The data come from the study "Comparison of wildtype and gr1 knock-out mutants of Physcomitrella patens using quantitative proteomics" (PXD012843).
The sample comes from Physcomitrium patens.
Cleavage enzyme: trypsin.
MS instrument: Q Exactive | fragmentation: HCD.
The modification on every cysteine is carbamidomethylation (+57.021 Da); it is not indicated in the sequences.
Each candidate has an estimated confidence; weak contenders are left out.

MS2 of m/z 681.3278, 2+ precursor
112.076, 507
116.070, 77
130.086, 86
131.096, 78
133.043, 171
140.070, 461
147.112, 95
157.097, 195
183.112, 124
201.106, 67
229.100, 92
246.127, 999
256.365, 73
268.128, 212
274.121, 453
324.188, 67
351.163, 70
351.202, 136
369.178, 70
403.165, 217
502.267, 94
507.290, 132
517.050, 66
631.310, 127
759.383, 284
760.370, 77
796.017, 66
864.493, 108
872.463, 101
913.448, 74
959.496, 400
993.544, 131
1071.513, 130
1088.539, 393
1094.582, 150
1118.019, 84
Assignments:
y4+	502.267
y5+ +E	631.310
y6+ +Q	759.383
y7+ +L	872.463
y8+ +S	959.496
y9+ +E	1088.539
b2+ +CL	274.121
b3+ +E	403.165
y9-NH3+	1071.513
a1+	133.043
a2+	246.127
Interpretation: CLESLQENVNR - 99%
Modifications: only the fixed ones
Monoisotopic mass: 1360.6405 Da
Matched intensity: 51%
Cleavages seen: 6 of 10
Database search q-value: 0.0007
Neutral mass: 1360.641 Da